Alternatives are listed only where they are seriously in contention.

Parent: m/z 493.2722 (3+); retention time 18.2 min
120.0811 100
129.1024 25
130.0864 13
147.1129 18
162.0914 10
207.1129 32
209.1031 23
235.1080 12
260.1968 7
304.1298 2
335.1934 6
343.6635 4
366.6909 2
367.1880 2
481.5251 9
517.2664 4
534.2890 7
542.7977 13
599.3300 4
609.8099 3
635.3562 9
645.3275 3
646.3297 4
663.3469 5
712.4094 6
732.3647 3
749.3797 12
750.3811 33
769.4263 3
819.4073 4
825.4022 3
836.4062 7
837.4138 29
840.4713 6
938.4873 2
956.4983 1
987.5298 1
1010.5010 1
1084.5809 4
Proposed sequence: AHGKPFAHRSELK
Assignment confidence: 99%
Precursor mass error: -0.1 ppm | Explained intensity: 54% | Bond coverage: 7 of 12 | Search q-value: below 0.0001 | Organism: Mus musculus | Neutral mass: 1476.795 Da | Order not fixed by the main ion series: A1-H2, G3-K4, H8-E11
Fragment ions:
m/z 120.0811: imm F
m/z 129.1024: y(1)-H2O
m/z 130.0864: y(1)-NH3
m/z 147.1129: y(1)
m/z 209.1031: b(2)
m/z 260.1968: y(2)
m/z 534.2890: y(9)-NH3++
m/z 542.7977: y(9)++
m/z 609.8099: b(11)++
m/z 635.3562: y(11)++
m/z 769.4263: y(6)
m/z 840.4713: y(7)
m/z 987.5298: y(8)
m/z 1084.5809: y(9)

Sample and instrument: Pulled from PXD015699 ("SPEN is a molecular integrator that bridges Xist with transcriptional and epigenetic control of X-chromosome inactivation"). The sample was prepared from Mus musculus. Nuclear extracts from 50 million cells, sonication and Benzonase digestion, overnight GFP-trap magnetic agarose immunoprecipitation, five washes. Sample conditions: material: nuclear extract; extract: GFP-trap immunoprecipitate. The protein sample was treated with trypsin for digestion. Spectra were acquired by HCD fragmentation; the instrument was Q Exactive HF-X.